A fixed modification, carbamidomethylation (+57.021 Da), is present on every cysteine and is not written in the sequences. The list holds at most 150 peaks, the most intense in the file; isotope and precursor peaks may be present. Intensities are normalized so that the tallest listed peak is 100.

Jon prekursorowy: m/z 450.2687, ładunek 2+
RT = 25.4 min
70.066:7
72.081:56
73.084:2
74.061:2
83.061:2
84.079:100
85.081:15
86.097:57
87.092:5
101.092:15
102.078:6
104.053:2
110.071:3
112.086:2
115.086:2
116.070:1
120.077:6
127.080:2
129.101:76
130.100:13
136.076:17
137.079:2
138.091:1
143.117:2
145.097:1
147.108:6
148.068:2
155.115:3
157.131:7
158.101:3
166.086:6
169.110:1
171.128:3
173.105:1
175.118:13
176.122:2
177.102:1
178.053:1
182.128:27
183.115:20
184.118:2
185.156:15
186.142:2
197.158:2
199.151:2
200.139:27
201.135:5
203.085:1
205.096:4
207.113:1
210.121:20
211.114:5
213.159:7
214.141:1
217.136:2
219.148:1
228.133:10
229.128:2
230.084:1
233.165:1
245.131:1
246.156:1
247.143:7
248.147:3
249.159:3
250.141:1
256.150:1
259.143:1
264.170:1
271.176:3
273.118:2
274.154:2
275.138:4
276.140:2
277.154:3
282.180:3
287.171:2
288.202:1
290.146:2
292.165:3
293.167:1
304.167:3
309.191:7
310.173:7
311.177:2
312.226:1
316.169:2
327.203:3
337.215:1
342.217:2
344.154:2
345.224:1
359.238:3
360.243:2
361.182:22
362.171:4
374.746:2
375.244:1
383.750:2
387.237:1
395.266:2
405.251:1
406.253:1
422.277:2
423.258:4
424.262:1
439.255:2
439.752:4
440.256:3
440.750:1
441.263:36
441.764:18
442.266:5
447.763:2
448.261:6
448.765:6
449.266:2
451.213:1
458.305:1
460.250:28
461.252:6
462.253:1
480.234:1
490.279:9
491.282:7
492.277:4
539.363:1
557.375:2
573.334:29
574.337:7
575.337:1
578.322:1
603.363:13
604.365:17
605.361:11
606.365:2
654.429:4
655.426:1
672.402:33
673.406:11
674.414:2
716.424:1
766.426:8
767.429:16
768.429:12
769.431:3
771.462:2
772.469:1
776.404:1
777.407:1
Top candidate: QVVLVARD, 99%
Modified residues: none; Calculated monoisotopic mass: 898.5236 Da; Share of listed intensity explained: 40%; Bond coverage: 7 of 7; Protein: (wild Malaysian banana) hypothetical protein (GSMUA_270360.1, A0A804J5P3); Location: 338-345; Residues whose order the peaks leave open: none
Peak assignments: imm V at 72.081, imm V 13C at 73.084, imm L/I at 86.097, imm R-NH3 at 112.086, a2 at 200.139, b2-H2O at 210.121, b2 at 228.133, y2-NH3 at 273.118, y5^2+ at 287.171, y2 at 290.146, b3-H2O at 309.191, b3-NH3 at 310.173, b3-NH3 13C at 311.177, internal VVL at 312.226, b3 at 327.203, y3-NH3 at 344.154, y3 at 361.182, b7-H2O^2+ at 374.746, b7-H2O^2+ 13C at 375.244, b7^2+ at 383.750, b4-H2O at 422.277, b4-NH3 at 423.258, b4-NH3 13C at 424.262, precursor-H2O^2+ at 441.263, precursor-H2O^2+ 13C at 441.764, precursor-H2O^2+ 13C2 at 442.266, y4 at 460.250, y4 13C at 461.252, y4 13C2 at 462.253, y5 at 573.334, y5 13C at 574.337, y5 13C2 at 575.337, y6 at 672.402, y6 13C at 673.406, y6 13C2 at 674.414, y7 at 771.462, y7 13C at 772.469

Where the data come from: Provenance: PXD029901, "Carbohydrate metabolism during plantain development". Material from Musa AAB Group was analysed. The sample was digested using trypsin. MS used: Q Exactive.